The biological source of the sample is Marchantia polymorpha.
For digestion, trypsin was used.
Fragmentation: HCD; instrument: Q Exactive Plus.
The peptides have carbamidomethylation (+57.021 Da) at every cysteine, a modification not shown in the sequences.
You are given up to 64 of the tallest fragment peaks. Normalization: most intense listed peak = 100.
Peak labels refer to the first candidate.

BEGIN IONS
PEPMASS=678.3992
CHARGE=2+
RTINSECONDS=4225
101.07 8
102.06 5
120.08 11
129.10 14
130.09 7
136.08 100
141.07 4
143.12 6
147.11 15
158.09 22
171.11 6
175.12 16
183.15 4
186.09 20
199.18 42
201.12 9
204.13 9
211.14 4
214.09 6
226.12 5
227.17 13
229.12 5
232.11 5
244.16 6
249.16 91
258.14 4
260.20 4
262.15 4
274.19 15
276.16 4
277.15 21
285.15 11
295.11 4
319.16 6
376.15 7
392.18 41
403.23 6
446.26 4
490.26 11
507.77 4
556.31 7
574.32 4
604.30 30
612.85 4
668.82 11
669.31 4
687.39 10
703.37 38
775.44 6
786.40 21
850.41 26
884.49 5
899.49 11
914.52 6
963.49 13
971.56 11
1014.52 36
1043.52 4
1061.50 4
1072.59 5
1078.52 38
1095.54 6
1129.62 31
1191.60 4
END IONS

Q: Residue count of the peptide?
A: Residues: 14.

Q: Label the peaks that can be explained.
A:
* 147.11 = y(1) +K
* 276.16 = y(2) +E
* 446.26 = y(4) +GI
* 574.32 = y(5) +Q
* 687.39 = y(6) +I
* 914.52 = y(9) +GAV
* 971.56 = y(10) +G
* 1072.59 = y(11) +T
* 1129.62 = y(12) +G
* 227.17 = b(2) +II
* 129.10 = y(1)-H2O
* 130.09 = y(1)-NH3
* 258.14 = y(2)-H2O
* 556.31 = y(5)-H2O
* 612.85 = y(13)-H2O(2+)
* 199.18 = a(2)
* 101.07 = immonium Q
* 102.06 = immonium E

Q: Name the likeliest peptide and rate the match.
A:
  IIGTGGAVIQGIEK, probability 99%

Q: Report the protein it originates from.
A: CCHC-type domain-containing protein (Mp_7g09390, A0AAF6BXR7), residues 142 to 155 (not unique: other genes encoding it, 1).